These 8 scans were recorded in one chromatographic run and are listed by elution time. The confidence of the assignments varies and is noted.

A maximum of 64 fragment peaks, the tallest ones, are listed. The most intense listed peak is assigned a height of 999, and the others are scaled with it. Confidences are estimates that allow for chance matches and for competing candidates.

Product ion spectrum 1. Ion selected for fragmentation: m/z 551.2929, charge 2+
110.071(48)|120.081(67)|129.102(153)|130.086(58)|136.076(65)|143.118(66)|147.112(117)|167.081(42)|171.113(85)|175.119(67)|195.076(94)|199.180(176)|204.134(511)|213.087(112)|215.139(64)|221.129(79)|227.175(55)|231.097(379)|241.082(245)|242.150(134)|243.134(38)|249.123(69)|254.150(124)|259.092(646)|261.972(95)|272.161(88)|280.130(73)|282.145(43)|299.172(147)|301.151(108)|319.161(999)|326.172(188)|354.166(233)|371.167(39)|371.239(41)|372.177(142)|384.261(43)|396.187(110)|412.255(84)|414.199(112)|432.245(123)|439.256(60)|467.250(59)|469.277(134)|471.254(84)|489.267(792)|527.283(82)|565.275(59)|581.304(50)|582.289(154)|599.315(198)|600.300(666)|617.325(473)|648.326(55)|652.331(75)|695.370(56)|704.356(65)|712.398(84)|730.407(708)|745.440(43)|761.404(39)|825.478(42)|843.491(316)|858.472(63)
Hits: {"EELIGGLGGEK": "firm"}
Precursor error: -0.1 ppm | Source protein: AAA+ ATPase domain-containing protein (g.36594, A0A1B6F584) | Observed mass: 1100.571 Da | Residues the ladder does not order: G5-L7, G8-E10
Explained peaks: 129.102 is y1-H2O; 130.086 is y1-NH3; 143.118 is internal IG-CO; 147.112 is y1; 171.113 is internal IG; 199.180 is internal LI-CO; 215.139 is internal EL-CO; 227.175 is internal LI; 231.097 is a2; 241.082 is b2-H2O; 243.134 is internal EL; 259.092 is b2; 354.166 is b3-H2O; 372.177 is b3; 467.250 is b4-H2O; 600.300 is y7-NH3; 617.325 is y7; 712.398 is b7; 730.407 is y8; 825.478 is y9-H2O; 843.491 is y9

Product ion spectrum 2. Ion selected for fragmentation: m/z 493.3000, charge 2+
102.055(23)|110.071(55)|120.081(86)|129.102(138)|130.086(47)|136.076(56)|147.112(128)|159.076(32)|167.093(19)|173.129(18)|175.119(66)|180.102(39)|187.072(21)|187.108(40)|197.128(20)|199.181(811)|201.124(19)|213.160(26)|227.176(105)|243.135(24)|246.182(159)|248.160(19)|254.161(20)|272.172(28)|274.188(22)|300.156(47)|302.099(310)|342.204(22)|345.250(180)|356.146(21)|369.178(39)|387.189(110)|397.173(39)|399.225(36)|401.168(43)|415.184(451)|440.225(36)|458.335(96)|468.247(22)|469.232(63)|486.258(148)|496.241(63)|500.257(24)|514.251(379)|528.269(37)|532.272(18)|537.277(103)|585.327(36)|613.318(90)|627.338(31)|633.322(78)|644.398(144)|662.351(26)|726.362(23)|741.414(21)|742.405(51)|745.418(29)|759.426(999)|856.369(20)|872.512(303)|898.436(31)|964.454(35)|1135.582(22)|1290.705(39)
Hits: {"IIN[Deamidated]GEIVVK": "firm"}
Precursor error: -0.1 ppm | Source protein: SHSP domain-containing protein (g.19462, A0A1B6F6S9) | Observed mass: 984.585 Da | Residues the ladder does not order: none
Explained peaks: 102.055 is immonium E; 129.102 is y1-H2O; 130.086 is y1-NH3; 147.112 is y1; 159.076 is internal GE-CO; 187.072 is internal GE; 199.181 is a2; 213.160 is internal IV; 227.176 is b2; 243.135 is internal EI; 246.182 is y2; 300.156 is internal GEI; 302.099 is internal N[Deamidated]GE; 342.204 is b3; 345.250 is y3; 399.225 is b4; 415.184 is internal IN[Deamidated]GE; 458.335 is y4; 528.269 is b5; 644.398 is y6; 741.414 is y7-H2O; 742.405 is y7-NH3; 759.426 is y7; 872.512 is y8

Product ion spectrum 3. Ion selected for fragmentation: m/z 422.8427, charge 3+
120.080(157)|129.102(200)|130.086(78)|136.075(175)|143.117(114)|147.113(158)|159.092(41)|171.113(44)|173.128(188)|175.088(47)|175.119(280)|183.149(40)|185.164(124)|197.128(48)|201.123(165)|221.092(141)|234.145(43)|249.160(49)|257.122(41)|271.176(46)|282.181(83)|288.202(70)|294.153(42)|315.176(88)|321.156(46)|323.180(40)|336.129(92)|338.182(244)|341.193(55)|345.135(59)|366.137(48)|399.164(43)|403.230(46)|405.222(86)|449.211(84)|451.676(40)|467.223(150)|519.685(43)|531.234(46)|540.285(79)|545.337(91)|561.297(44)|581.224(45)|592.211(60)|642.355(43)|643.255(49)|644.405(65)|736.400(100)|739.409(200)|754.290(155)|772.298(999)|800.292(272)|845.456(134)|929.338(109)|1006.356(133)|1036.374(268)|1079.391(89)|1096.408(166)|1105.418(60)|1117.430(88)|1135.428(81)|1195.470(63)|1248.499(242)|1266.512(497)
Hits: {"AVSFMPEEYR, carrying a calcium ion in place of two protons (+37.947 Da) at an undetermined site": "good"}
Source protein: Uncharacterized protein (g.14412, A0A1B6EI83) | Observed mass: 1265.506 Da
Explained peaks: 120.080 is immonium F; 136.075 is immonium Y; 143.117 is a2; 171.113 is b2; 175.119 is y1; 321.156 is y2-NH3; 338.182 is y2; 366.137 is y5^2; 399.164 is y9^3; 449.211 is y3-H2O; 467.223 is y3; 772.298 is a7; 800.292 is b7; 929.338 is b8; 1096.408 is y8; 1195.470 is y9; 1266.512 is p

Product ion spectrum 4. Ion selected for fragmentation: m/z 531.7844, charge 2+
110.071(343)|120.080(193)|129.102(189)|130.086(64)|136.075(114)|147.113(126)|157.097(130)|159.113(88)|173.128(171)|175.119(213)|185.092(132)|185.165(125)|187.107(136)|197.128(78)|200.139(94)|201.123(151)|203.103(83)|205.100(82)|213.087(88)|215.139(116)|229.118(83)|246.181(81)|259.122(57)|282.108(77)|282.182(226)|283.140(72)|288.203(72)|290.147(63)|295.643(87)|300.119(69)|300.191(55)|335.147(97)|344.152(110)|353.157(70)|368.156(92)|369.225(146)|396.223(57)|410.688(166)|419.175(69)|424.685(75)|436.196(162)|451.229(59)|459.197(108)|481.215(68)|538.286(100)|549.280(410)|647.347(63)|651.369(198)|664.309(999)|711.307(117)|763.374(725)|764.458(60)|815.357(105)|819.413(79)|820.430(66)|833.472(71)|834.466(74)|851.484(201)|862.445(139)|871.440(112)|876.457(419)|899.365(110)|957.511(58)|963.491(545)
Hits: {"VSLVDLTC[Carbamidomethyl]R": "firm"}
Precursor error: +0.3 ppm | Observed mass: 1061.554 Da | Residues the ladder does not order: none
Explained peaks: 159.113 is a2; 173.128 is internal SL-CO; 175.119 is y1; 187.107 is b2; 197.128 is internal LT-H2O; 201.123 is internal SL; 215.139 is internal LT; 229.118 is internal DL; 282.182 is b3-H2O; 300.191 is b3; 335.147 is y2; 436.196 is y3; 549.280 is y4; 664.309 is y5; 763.374 is y6; 876.457 is y7; 963.491 is y8

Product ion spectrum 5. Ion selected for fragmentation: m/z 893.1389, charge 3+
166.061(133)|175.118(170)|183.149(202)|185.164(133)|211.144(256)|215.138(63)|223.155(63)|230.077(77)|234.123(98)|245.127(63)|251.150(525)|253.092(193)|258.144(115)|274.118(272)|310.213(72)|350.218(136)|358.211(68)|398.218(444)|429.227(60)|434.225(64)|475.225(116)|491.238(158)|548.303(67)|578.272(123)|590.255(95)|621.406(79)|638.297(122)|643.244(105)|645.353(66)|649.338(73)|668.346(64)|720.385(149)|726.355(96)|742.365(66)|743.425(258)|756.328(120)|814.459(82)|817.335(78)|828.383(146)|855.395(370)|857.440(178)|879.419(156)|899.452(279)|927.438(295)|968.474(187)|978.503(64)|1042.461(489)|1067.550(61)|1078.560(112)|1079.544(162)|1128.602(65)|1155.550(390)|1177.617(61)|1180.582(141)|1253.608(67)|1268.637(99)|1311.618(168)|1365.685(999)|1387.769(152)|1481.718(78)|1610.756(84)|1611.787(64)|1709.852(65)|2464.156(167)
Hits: {"ITNPIVNDLFHDGLTKPLVN[Deamidated]NADR": "fair"}
Observed mass: 2676.395 Da
Explained peaks: 175.118 is y1; 215.138 is b2; 475.225 is y4; 590.255 is y5; 899.452 is y8; 1128.602 is y10

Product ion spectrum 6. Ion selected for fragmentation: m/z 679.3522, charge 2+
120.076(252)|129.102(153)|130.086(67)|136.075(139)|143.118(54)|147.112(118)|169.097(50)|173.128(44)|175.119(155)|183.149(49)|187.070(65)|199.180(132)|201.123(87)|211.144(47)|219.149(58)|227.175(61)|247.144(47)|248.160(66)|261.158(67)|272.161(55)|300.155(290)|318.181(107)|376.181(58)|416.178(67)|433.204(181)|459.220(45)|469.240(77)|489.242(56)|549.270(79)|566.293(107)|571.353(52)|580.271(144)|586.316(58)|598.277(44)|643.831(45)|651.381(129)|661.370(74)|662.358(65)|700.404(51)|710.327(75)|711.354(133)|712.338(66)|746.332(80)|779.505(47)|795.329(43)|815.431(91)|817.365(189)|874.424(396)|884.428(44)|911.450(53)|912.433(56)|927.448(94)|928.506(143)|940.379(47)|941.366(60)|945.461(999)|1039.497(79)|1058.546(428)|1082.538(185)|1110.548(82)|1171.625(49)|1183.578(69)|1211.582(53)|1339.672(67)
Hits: {"ADLIAYLEQATK, carrying a sodium ion in place of a proton (+21.982 Da) at an undetermined site": "good"}
Observed mass: 1356.690 Da
Explained peaks: 129.102 is y1-H2O; 130.086 is y1-NH3; 136.075 is immonium Y; 147.112 is y1; 187.070 is b2; 199.180 is internal LI-CO; 227.175 is internal LI; 248.160 is y2; 272.161 is a3; 300.155 is b3; 580.271 is y5-H2O; 586.316 is y10^2; 598.277 is y5; 643.831 is y11^2; 711.354 is y6; 874.424 is y7; 911.450 is b8; 927.448 is y8-H2O; 945.461 is y8; 1039.497 is b9; 1058.546 is y9; 1082.538 is a10; 1110.548 is b10; 1171.625 is y10; 1211.582 is b11

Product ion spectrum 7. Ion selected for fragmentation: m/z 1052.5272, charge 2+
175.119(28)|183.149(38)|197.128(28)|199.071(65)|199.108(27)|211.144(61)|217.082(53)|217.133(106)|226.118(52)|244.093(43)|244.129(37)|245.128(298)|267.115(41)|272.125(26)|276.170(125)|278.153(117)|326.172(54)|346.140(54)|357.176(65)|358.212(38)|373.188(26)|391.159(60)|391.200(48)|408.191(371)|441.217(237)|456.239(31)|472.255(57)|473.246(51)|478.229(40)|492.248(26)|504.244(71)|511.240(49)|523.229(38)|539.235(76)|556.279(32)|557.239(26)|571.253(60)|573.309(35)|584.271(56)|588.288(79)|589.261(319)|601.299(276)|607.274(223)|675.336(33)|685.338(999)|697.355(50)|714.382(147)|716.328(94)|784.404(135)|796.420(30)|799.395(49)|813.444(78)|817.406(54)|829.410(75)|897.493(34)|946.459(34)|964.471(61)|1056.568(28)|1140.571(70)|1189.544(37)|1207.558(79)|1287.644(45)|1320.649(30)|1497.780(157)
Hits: {"ESFKDPLFNEIVPFYMK": "fair"}
Observed mass: 2103.040 Da
Explained peaks: 183.149 is internal PL-CO; 197.128 is internal VP; 199.071 is b2-H2O; 211.144 is internal PL; 217.082 is b2; 217.133 is internal PF-CO; 244.093 is internal NE; 244.129 is internal KD; 245.128 is internal PF; 276.170 is internal FK; 278.153 is y2; 326.172 is internal DPL; 346.140 is b3-H2O; 357.176 is internal NEI; 358.212 is internal PLF; 391.159 is internal FNE; 391.200 is internal FKD; 408.191 is internal PFY; 441.217 is y3; 472.255 is internal PLFN; 478.229 is internal SFKD; 492.248 is b4; 504.244 is internal LFNE; 539.235 is internal PFYM; 571.253 is y4-NH3; 588.288 is y4; 589.261 is b5-H2O; 601.299 is internal PLFNE; 607.274 is b5; 685.338 is y5; 714.382 is internal PLFNEI; 784.404 is y6; 799.395 is b7-H2O; 817.406 is b7; 897.493 is y7; 946.459 is b8-H2O; 964.471 is b8; 1140.571 is y9; 1189.544 is b10-H2O; 1207.558 is b10; 1287.644 is y10; 1320.649 is b11; 1497.780 is y12

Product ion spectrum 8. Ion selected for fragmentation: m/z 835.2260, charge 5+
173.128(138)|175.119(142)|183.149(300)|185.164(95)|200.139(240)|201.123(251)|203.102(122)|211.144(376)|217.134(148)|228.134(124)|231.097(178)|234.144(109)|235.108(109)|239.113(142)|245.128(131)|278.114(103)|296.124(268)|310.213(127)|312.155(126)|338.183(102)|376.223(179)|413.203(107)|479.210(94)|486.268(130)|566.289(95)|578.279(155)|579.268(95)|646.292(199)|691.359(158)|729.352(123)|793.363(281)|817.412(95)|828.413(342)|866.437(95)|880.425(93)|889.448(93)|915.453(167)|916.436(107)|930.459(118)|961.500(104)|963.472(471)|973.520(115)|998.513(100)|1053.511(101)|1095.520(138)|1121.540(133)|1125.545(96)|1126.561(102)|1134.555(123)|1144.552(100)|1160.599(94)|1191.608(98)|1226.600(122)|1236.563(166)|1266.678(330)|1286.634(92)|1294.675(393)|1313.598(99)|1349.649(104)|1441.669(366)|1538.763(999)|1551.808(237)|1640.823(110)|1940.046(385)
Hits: {"FKLPPHLIRPPC[Carbamidomethyl]LPGSEPGPEQTC[Carbamidomethyl]LLDSAGLFC[Carbamidomethyl]PVDR at M+1": "good"}
Source protein: Uncharacterized protein (g.13270, A0A1B6F1L2) | Observed mass: 4171.094 Da (M+1 peak) | Residues the ladder does not order: F1-E17, P18-E21, Q22-L25, S28-A29, G30-L31, P34-V35
Explained peaks: 175.119 is y1; 312.155 is internal PVD; 486.268 is y4; 646.292 is y5; 793.363 is y6; 963.472 is y8; 1121.540 is y10; 1160.599 is b21^2; 1236.563 is y11; 1266.678 is b23-NH3^2; 1294.675 is b35^3; 1349.649 is y12; 1940.046 is b17

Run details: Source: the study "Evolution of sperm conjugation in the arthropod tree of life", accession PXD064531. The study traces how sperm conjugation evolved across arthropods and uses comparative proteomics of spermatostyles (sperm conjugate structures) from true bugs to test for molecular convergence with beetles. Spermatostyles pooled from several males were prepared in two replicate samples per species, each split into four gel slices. Proteolysis was carried out with trypsin. The mass spectrometer used for acquisition was Orbitrap Fusion Lumos.